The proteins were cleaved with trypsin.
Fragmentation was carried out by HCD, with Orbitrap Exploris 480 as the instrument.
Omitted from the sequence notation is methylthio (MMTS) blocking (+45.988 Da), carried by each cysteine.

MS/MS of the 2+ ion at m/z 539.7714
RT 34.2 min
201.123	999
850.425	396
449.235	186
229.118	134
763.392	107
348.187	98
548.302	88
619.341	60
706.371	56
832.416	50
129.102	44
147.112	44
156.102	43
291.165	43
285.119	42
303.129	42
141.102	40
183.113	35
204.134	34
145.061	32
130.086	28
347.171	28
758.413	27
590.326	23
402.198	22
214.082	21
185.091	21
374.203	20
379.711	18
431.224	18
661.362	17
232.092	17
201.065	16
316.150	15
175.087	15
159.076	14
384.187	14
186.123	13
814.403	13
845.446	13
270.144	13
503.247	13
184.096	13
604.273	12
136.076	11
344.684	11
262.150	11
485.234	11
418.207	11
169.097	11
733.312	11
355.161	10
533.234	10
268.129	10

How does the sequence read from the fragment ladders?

Precursor at m/z 539.7714 and 2+, hence neutral mass 1077.528 Da.

Starting from water plus a proton (19.018), the y series reads from the C-terminus:
y1 147.112: +128.094 = K
y2 204.134: +57.022 = G
y3 291.165: +87.031 = S
y4 348.187: +57.022 = G
y5 449.235: +101.048 = T
y6 548.302: +99.067 = V
y7 619.341: +71.039 = A
y8 706.371: +87.030 = S
y9 763.392: +57.021 = G
y10 850.425: +87.033 = S
Last y -> MH+ (whole peptide): 228.11 = a gap, perhaps D + L/I, or E + V, or M + P

b ladder as read from the N-terminus, with a proton (1.007) as the base:
b2 229.118: +228.111 = a gap, perhaps D + L/I, or E + V, or M + P
b3 316.150: +87.032 = S

Sequence with mass gaps: {228.111}SGSAVTGSGK.

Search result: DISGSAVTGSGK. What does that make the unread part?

228.111: DI, 228.111 by calculation
Whole peptide: calculated 1077.530 Da, measured 1077.528.

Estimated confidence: very high
Fragment annotation: y1-H2O = 129.102 | y1-NH3 = 130.086 | int(SG) = 145.061 | y1 = 147.112 | int(SA) = 159.076 | y2-H2O = 186.123 | a2 = 201.123 | y2 = 204.134 | int(SGS-H2O) = 214.082 | b2 = 229.118 | int(SGS) = 232.092 | y3 = 291.165 | int(SGSA) = 303.129 | b3 = 316.150 | y8-H2O²⁺ = 344.684 | y4 = 348.187 | b4-H2O = 355.161 | y5-H2O = 431.224 | y5 = 449.235 | y6 = 548.302 | y7 = 619.341 | y8 = 706.371 | y9 = 763.392 | y10-H2O = 832.416 | y10 = 850.425